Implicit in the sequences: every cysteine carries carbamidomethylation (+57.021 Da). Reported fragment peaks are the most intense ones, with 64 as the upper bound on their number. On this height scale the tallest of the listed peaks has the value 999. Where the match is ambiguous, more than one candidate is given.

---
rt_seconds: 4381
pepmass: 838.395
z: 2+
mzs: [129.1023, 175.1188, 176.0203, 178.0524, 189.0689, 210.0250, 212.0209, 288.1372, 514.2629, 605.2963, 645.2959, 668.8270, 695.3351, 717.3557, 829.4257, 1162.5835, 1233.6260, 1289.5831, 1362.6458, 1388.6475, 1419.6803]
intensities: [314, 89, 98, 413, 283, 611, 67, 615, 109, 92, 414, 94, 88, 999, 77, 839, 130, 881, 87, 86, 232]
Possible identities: {"GMVVPDSFTHGSSAQR": 0.90}
Protein match: Neutral zinc metallopeptidase (PA4717, Q9HV81)
Protein positions: 258-273
Protein's organism: Pseudomonas aeruginosa
Residues the ladder does not order: G1-M2, P5-H10, G11-Q15
Annotation: 175.1188 (y1); 189.0689 (b2); 288.1372 (b3); 605.2963 (y6); 645.2959 (y12++); 1289.5831 (y12); 1388.6475 (y13)

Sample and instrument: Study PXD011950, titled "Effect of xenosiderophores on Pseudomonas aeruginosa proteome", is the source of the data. The sample was taken from Pseudomonas aeruginosa PAO1. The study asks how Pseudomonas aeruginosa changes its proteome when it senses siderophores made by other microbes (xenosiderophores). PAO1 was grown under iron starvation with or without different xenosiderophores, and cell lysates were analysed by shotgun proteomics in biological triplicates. Sample details: strain: PAO1; material: cell lysate; medium: iron-starvation medium. Cleaved with trypsin. Run on Q Exactive.